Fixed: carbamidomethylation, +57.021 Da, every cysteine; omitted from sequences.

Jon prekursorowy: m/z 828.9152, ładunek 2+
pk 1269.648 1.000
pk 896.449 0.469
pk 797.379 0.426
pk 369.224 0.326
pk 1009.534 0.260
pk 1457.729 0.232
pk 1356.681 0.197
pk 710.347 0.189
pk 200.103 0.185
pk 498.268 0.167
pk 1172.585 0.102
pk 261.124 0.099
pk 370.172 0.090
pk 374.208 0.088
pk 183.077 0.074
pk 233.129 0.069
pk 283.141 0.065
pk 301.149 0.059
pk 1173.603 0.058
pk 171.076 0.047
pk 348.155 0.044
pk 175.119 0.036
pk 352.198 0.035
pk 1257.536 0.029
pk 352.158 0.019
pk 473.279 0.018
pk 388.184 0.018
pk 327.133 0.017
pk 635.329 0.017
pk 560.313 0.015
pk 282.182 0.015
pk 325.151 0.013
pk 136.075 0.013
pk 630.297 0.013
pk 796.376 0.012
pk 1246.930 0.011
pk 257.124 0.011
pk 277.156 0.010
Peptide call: AQTSPYIVSPDEPPR, probability 99%
Elemental formula: C73H113N19O25
Calculated mass: 1655.8155 Da
Mass error: +0.2 ppm
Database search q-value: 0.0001
Protein match: Secernin-3 (LOC113495543, A0A7E5VP53)
Protein positions: 319-333
Species: Trichoplusia ni
Order taken from the database: A1-Q2, P10-D11
Assignments:
| m/z | ion |
|---|---|
| 175.119 | y1 |
| 369.224 | y3 |
| 498.268 | y4 |
| 710.347 | y6 |
| 797.379 | y7 |
| 896.449 | y8 |
| 1009.534 | y9 |
| 1172.585 | y10 |
| 1269.648 | y11 |
| 635.329 | y11++ |
| 1356.681 | y12 |
| 1457.729 | y13 |
| 200.103 | b2 |
| 301.149 | b3 |
| 388.184 | b4 |
| 352.198 | y3-NH3 |
| 183.077 | b2-NH3 |
| 283.141 | b3-H2O |
| 370.172 | b4-H2O |
| 233.129 | int. PY-CO |
| 261.124 | int. PY |
| 277.156 | int. YI |
| 348.155 | int. SPY |
| 374.208 | int. PYI |
| 473.279 | int. PYIV |
| 136.075 | immonium Y |

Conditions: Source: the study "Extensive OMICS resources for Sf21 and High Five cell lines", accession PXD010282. The study's record names Spodoptera frugiperda and Trichoplusia ni. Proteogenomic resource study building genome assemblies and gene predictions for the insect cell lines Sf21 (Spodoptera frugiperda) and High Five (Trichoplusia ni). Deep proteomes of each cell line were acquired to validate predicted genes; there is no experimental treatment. Sample conditions: strain: High Five; material: cells; extract: tryptic peptides, high pH reversed-phase prefractionated; method: MaxQuant Andromeda peak list, HCD FTMS. Protease used: trypsin. Note that fragments of known charge are reported as if singly charged.